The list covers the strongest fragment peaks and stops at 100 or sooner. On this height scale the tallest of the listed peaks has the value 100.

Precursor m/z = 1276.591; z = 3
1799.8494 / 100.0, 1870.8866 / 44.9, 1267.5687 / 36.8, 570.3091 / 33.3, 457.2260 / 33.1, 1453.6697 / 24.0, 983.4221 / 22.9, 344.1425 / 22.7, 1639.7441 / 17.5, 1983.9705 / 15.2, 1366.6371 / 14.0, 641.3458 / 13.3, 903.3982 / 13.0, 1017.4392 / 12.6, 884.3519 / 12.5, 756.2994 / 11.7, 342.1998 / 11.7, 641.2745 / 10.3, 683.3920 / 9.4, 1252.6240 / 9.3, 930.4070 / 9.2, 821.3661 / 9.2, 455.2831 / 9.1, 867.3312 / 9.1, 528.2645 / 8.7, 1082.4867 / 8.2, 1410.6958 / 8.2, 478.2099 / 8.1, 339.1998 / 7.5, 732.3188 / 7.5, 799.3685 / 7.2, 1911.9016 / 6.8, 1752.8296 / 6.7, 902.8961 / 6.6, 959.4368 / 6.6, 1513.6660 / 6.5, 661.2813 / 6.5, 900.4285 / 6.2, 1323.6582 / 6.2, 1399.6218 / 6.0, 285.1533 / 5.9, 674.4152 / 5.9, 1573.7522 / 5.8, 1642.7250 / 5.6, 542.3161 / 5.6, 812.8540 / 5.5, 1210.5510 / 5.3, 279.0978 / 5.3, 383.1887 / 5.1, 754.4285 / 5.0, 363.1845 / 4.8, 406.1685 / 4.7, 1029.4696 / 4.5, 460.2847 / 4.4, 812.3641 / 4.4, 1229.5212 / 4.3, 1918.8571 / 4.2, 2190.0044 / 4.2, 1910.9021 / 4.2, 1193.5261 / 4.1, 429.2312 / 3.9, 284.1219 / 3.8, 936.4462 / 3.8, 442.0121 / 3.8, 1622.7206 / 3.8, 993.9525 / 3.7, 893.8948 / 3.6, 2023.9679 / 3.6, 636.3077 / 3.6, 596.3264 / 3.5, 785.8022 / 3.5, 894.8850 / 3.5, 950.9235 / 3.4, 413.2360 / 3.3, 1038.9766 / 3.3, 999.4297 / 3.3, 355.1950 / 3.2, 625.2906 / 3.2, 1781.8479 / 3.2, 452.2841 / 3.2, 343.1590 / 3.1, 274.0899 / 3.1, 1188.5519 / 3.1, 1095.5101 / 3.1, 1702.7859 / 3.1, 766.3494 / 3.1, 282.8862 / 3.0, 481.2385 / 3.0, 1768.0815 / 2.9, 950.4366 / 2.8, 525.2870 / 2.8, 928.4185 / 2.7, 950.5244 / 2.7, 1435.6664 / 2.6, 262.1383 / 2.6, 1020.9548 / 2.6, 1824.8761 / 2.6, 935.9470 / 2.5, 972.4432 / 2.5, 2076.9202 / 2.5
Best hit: SPNSLHYMSPDGLNQYLSALWSVGQVVQDYDTDK
Est. probability: 0.90
Modified residues: none; Chemical formula: C169H251N43O57S; Matched intensity: 43%; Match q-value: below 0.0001; Organism: Sparus aurata; Residues whose order the peaks leave open: S1-H6, P10-D11, G12-L13, S18-A19, D33-K34
Fragment annotation: y2 (262.1383) | y3 (363.1845) | y4 (478.2099) | y5 (641.2745) | y6 (756.2994) | y7 (884.3519) | y8 (983.4221) | y9 (1082.4867) | y10 (1210.5510) | y11 (1267.5687) | y12 (1366.6371) | y13 (1453.6697) | y14 (1639.7441) | y15 (1752.8296) | y17 (1910.9021) | y18 (2023.9679) | b6 (636.3077) | b7 (799.3685) | b8 (930.4070) | b9 (1017.4392) | b11 (1229.5212) | b13 (1399.6218) | b14 (1513.6660) | b15²⁺ (821.3661) | b16²⁺ (902.8961) | b17²⁺ (959.4368) | y7-NH3 (867.3312) | y10-NH3 (1193.5261) | y11-H2O²⁺ (625.2906) | y13-H2O (1435.6664) | y14-NH3 (1622.7206) | b5-H2O (481.2385) | b9-H2O (999.4297) | b15-H2O²⁺ (812.3641) | b15-NH3²⁺ (812.8540) | b16-H2O²⁺ (893.8948) | b17-H2O²⁺ (950.4366) | b17-NH3²⁺ (950.9235) | b18-H2O²⁺ (993.9525) | b19-H2O²⁺ (1029.4696) | int(DY) (279.0978) | int(GLN) (285.1533) | int(VQD) (343.1590) | int(PDGL) (383.1887) | int(NQY) (406.1685) | b16²⁺ iso1 (903.3982) | y17 iso1 (1911.9016)
Probable co-eluting peptide: DIDLLIAPEYSAGNMFETLTLAR, 2+, precursor 1277.15. Ions: b3 (344.1425) | b4 (457.2260) | y4 (460.2847) | b5 (570.3091) | y6 (674.4152) | b6 (683.3920) | b7 (754.4285) | y8 (950.5244) | y11 (1252.6240) | y12 (1323.6582) | y13 (1410.6958) | y14 (1573.7522) | y16 (1799.8494) | y17 (1870.8866) | y18 (1983.9705)

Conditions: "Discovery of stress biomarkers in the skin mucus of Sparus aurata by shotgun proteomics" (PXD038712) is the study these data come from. The sample originates from Sparus aurata. Recorded for this sample: material: skin mucus; treatment: hypoxia. Protein digestion was performed with trypsin. What were the spectra measured on? Q Exactive.